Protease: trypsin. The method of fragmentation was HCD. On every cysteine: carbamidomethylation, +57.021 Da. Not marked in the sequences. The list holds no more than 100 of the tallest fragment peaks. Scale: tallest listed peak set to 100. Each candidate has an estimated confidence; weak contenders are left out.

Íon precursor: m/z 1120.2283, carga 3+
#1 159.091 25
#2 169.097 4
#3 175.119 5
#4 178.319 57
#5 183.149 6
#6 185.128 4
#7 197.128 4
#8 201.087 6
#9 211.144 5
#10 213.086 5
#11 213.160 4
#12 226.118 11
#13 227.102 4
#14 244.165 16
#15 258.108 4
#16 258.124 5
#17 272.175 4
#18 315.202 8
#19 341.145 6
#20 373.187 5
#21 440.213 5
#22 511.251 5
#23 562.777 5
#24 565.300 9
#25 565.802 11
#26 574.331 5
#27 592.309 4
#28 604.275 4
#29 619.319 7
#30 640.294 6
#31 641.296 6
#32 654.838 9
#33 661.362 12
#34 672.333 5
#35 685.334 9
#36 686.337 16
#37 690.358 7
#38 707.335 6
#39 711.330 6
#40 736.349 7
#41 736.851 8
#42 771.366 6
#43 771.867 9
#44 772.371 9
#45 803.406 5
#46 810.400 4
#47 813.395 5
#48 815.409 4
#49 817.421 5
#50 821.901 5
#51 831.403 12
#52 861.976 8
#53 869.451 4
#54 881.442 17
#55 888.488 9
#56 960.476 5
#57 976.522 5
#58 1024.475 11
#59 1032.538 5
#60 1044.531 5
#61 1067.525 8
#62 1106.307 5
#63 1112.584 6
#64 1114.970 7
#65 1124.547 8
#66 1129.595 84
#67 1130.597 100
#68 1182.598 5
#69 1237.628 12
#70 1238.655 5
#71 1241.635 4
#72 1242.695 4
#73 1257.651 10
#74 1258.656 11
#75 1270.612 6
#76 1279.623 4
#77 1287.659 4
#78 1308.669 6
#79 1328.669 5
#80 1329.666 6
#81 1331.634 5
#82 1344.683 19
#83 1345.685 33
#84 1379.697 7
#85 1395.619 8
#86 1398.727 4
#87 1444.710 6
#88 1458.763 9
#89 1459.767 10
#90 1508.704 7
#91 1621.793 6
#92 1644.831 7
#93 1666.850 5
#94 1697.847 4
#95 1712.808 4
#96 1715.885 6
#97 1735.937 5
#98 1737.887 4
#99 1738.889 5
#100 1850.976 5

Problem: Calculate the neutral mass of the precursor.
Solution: Multiplying (m/z − 1.00728) by 3 gives a neutral mass of 3357.663 Da.

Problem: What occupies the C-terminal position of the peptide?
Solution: Lysine [K].

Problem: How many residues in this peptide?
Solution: Peptide length = 31 residues.

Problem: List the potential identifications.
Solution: DRPQADVVWGLAASSLAILDQQGM(+15.99)LDNYAPK [0.99]

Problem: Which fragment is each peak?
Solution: 159.091 = W immonium, 244.165 = y2, 315.202 = y3, 511.251 = internal PQADV, 562.777 = b10(2+), 592.309 = y5, 619.319 = b11(2+), 654.838 = b12(2+), 690.358 = b13(2+), 707.335 = y6, 869.451 = b17(2+), 881.442 = b8, 960.476 = y9-64, 1024.475 = y9, 1067.525 = b9, 1124.547 = b10, 1237.628 = b11, 1308.669 = b12, 1379.697 = b13, 1395.619 = y12, 1444.710 = y13-64, 1508.704 = y13, 1621.793 = y14, 1666.850 = b16, 1737.887 = b17, 1738.889 = b17 isotope, 1850.976 = b18

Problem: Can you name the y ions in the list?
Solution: y2, y3, y5, y6, y9, y12, y13 and y14.

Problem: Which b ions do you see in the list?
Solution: b8, b9, b10, b11, b12, b13, b16, b17 and b18.